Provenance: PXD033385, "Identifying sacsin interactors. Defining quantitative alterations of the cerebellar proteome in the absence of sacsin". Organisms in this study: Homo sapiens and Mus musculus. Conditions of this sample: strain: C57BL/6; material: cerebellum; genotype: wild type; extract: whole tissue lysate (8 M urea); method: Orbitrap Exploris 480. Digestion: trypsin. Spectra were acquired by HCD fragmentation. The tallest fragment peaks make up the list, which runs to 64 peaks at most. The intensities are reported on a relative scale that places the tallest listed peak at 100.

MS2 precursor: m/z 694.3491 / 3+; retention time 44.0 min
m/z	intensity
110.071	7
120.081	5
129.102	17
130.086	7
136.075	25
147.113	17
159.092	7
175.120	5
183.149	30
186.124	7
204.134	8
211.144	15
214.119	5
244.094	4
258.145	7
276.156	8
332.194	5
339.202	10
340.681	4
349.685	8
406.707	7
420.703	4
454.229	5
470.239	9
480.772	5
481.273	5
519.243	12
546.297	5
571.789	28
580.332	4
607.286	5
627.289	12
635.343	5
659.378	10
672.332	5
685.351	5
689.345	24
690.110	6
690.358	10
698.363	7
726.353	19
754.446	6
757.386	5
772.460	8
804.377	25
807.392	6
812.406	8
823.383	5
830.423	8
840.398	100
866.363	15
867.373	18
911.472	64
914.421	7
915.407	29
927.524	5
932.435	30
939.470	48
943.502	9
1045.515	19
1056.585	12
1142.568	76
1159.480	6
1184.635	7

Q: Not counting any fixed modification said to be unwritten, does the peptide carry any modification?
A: No modifications to list.

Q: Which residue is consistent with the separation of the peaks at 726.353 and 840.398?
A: gap=114.045; residue=asparagine (N); residue mass=114.043

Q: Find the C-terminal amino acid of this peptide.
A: It is lysine (K).

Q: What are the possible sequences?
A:
- GRYYSVNVPIQDGIQDEK - 0.99

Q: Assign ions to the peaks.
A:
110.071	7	none
120.081	5	none
129.102	17	y1-H2O
130.086	7	y1-NH3
136.075	25	imm(Y)
147.113	17	y1
159.092	7	none
175.120	5	none
183.149	30	int(PI-CO)
186.124	7	int(VN-CO)
204.134	8	none
211.144	15	int(PI)
214.119	5	int(VN)
244.094	4	int(QD)
258.145	7	y2-H2O
276.156	8	y2
332.194	5	none
339.202	10	int(PIQ)
340.681	4	none
349.685	8	none
406.707	7	none
420.703	4	b7^2+
454.229	5	int(PIQD)
470.239	9	b8^2+
480.772	5	none
481.273	5	none
519.243	12	y4
546.297	5	none
571.789	28	y10^2+
580.332	4	none
607.286	5	none
627.289	12	b5
635.343	5	none
659.378	10	none
672.332	5	none
685.351	5	none
689.345	24	y6
690.110	6	none
690.358	10	none
698.363	7	a6
726.353	19	b6
754.446	6	none
757.386	5	none
772.460	8	none
804.377	25	y7
807.392	6	none
812.406	8	a7
823.383	5	b7-NH3
830.423	8	none
840.398	100	b7
866.363	15	none
867.373	18	none
911.472	64	a8
914.421	7	y8-H2O
915.407	29	y8-NH3
927.524	5	none
932.435	30	y8
939.470	48	b8
943.502	9	none
1045.515	19	y9
1056.585	12	none
1142.568	76	y10
1159.480	6	none
1184.635	7	none

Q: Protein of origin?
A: Histone deacetylase 8 (HDAC8, Q9BY41, Homo sapiens), residues 222 to 239; the same sequence is also encoded elsewhere (other genes: 1).

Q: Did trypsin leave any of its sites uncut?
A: 1 found, after R2.

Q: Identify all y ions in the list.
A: y1, y2, y4, y6, y7, y8, y9 and y10.

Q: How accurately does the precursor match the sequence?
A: Taking 694.3481 as the calculated m/z, the error equals +1.4 ppm.